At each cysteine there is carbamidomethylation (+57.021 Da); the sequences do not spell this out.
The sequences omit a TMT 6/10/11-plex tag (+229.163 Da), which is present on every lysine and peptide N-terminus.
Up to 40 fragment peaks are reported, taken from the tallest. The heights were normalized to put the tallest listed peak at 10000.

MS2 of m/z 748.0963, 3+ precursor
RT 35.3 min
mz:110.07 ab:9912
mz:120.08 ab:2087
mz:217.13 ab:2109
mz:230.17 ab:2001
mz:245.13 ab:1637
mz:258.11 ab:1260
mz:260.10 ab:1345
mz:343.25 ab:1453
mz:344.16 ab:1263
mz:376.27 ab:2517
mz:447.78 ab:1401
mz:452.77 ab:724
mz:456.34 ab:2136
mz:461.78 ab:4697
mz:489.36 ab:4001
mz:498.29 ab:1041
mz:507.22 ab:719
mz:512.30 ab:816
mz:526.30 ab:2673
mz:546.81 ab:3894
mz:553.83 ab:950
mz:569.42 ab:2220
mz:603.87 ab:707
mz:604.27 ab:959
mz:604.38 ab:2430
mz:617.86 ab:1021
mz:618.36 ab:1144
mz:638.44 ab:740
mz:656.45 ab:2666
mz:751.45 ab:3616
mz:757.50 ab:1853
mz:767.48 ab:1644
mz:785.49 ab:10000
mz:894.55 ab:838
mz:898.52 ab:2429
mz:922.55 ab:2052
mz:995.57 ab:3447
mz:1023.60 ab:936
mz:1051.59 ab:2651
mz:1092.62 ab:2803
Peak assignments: y1+ +K 376.27, y2+ +L 489.36, y3+ +D 604.38, y4+ +F 751.45, y5+ +F 898.52, y6+ +P 995.57, y6++ 498.29, y7+ +P 1092.62, y7++ 546.81, b1+ +L 343.25, b2+ +I 456.34, b3+ +L 569.42, b4+ +S 656.45, b5+ +E 785.49, b6+ +H 922.55, b6++ 461.78, b7+ +E 1051.59, b7++ 526.30, b4-H2O+ 638.44, b5-H2O+ 767.48, b6-H2O++ 452.77, a5+ 757.50, a6+ 894.55, a7+ 1023.60, PF-CO internal 217.13, PF internal 245.13, PFFD internal 507.22, PPFFD internal 604.27, immonium H 110.07, immonium F 120.08, cleaved tag 230.17
Possible sequences:
1) LILSEHEVPPFFDLK (99%)
Chemical formula: C102[13C]8H170N20[15N]2O27 | Precursor mass error: -6.4 ppm | Cleavages seen: 14 of 14 | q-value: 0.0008 | Stretches of unproven order: none

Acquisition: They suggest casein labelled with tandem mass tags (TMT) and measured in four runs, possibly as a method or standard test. Protein digestion was performed with trypsin. Ions fragmented via HCD.